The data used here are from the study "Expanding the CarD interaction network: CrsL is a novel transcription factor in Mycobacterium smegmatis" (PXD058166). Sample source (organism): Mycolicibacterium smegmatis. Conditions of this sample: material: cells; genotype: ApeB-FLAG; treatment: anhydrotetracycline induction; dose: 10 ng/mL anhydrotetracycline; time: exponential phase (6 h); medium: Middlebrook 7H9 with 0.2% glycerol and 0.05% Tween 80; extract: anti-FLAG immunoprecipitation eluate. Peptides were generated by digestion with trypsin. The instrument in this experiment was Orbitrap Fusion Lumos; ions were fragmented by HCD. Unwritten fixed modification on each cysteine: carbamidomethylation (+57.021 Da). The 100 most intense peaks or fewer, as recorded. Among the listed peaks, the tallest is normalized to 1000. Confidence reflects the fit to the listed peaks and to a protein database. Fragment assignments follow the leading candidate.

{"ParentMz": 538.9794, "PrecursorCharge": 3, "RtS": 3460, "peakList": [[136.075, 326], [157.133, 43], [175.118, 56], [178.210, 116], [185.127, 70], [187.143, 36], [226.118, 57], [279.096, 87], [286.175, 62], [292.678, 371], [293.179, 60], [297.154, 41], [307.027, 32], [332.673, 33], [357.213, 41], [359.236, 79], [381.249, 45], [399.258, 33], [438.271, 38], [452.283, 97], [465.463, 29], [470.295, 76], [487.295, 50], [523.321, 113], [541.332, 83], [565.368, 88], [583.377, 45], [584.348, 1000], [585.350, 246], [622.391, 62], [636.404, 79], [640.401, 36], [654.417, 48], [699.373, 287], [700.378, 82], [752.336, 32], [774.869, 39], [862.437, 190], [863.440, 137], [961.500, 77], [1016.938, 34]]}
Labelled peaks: {"584.348": "y5", "292.678": "y5++", "136.075": "imm(Y)", "699.373": "y6", "585.350": "y5 iso1", "862.437": "y7", "863.440": "y7 iso1", "452.283": "b5-H2O", "565.368": "b6-H2O", "279.096": "internal YD", "700.378": "y6 iso1", "636.404": "b7-H2O", "359.236": "y3", "961.500": "y8", "470.295": "b5", "185.127": "b2", "286.175": "internal LAT", "293.179": "y5++ iso1", "226.118": "internal PQ", "175.118": "y1", "487.295": "y4", "654.417": "b7", "583.377": "b6", "157.133": "a2", "297.154": "internal PQA", "357.213": "internal ALAT", "399.258": "internal LATL"}
Proposed peptide: IALATLAVYDPQALR
Confidence: confident, 98%
Modified residues: none
Calculated monoisotopic mass: 1613.9141 Da
Precursor mass error: +1.4 ppm
Share of listed intensity explained: 84%
Backbone bonds with an ion: 10 of 14
Protein: Holliday junction branch migration complex subunit RuvA (ruvA, A0QWH5)
Protein positions: 84-98
Species: Mycolicibacterium smegmatis
Residues whose order the peaks leave open: I1-A2, L3-T5, A13-L14